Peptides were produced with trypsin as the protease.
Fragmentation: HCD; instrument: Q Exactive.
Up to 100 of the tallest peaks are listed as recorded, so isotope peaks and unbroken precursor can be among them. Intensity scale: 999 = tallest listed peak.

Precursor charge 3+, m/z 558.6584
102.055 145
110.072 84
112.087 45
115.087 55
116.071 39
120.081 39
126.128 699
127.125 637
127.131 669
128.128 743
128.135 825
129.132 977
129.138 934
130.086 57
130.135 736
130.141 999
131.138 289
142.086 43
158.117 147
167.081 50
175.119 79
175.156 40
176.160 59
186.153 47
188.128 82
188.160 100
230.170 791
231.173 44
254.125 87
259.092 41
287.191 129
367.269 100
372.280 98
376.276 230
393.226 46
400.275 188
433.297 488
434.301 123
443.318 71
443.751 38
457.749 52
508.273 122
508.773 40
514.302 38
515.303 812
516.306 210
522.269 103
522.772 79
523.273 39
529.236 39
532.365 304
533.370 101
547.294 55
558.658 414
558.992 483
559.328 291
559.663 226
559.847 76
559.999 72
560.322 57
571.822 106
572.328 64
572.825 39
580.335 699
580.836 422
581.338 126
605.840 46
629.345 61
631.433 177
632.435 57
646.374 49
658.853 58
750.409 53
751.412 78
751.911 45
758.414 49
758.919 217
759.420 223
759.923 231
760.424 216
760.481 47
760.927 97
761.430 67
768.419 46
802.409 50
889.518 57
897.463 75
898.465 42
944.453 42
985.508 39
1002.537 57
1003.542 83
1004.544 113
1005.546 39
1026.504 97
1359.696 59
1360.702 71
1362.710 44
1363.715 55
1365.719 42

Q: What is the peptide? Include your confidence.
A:
  [TMT6plex]-GLDNREEVVGK[TMT6plex] - 99%

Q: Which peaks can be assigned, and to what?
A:
* 102.055 = imm(E)
* 112.087 = imm(R-NH3)
* 126.128 = tag reporter
* 127.125 = tag reporter
* 127.131 = tag reporter
* 128.128 = tag reporter
* 128.135 = tag reporter
* 129.132 = tag reporter
* 129.138 = tag reporter
* 130.135 = tag reporter
* 130.141 = tag reporter
* 131.138 = tag reporter
* 230.170 = tag ion
* 231.173 = tag ion M+1
* 259.092 = EE internal
* 287.191 = b1
* 372.280 = a2
* 376.276 = y1
* 393.226 = b5^2
* 400.275 = b2
* 433.297 = y2
* 434.301 = y2 M+1
* 457.749 = b6^2
* 515.303 = b3
* 516.306 = b3 M+1
* 522.269 = b7^2
* 522.772 = b7^2 M+1
* 523.273 = b7^2 M+2
* 529.236 = NREE internal
* 532.365 = y3
* 533.370 = y3 M+1
* 558.658 = p^3
* 558.992 = p^3 M+1
* 559.328 = p^3 M+2
* 559.663 = p^3 M+3
* 571.822 = y8-NH3^2
* 572.328 = y8-NH3^2 M+1
* 572.825 = y8-NH3^2 M+2
* 580.335 = y8^2
* 580.836 = y8^2 M+1
* 581.338 = y8^2 M+2
* 629.345 = b4
* 631.433 = y4
* 632.435 = y4 M+1
* 760.481 = y5
* 768.419 = b5-NH3
* 889.518 = y6
* 897.463 = b6-NH3
* 898.465 = b6-NH3 M+1
* 1026.504 = b7-NH3

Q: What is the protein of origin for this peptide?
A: Inactive tyrosine-protein kinase PEAK1 (Peak1, Q69Z38), residues 1268 to 1278.

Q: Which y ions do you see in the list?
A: y1, y2, y3, y4, y5, y6 and y8.

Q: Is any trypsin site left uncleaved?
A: 1, C-terminal to R5.